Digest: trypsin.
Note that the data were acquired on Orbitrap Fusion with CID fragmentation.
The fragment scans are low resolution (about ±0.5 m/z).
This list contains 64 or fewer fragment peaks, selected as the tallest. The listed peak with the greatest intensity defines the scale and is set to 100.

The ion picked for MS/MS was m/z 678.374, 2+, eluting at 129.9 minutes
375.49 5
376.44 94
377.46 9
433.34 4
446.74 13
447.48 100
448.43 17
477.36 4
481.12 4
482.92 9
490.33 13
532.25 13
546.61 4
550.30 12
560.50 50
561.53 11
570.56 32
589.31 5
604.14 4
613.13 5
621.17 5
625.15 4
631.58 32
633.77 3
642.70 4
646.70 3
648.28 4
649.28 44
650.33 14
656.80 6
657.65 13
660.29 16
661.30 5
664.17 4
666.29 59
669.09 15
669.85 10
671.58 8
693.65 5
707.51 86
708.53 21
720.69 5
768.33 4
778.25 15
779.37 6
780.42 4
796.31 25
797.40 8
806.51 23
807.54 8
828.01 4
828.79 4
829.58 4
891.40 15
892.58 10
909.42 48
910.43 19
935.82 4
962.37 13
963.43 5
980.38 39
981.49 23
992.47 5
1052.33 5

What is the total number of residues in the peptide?
Length: 10 residues.

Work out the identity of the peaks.
376.44  y1
377.46  y1 isotope
447.48  y2
448.43  y2 isotope
532.25  b5-H2O
550.30  b5
560.50  y3
561.53  y3 isotope
570.56  y8++
649.28  b6
650.33  b6 isotope
707.51  y4
708.53  y4 isotope
768.33  a7
778.25  b7-H2O
779.37  b7-H2O isotope
796.31  b7
797.40  b7 isotope
806.51  y5
807.54  y5 isotope
891.40  b8-H2O
892.58  b8-H2O isotope
909.42  b8
910.43  b8 isotope
962.37  b9-H2O
963.43  b9-H2O isotope
980.38  b9
981.49  b9 isotope

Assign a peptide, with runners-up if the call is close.
SEFGEVFLAK(+229.16) (99%)

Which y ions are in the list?
y1, y2, y3, y4, y5 and y8.

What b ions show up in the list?
b5, b6, b7, b8 and b9.

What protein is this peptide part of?
Inactive tyrosine-protein kinase 7 (Ptk7, Q8BKG3), residues 797 to 806.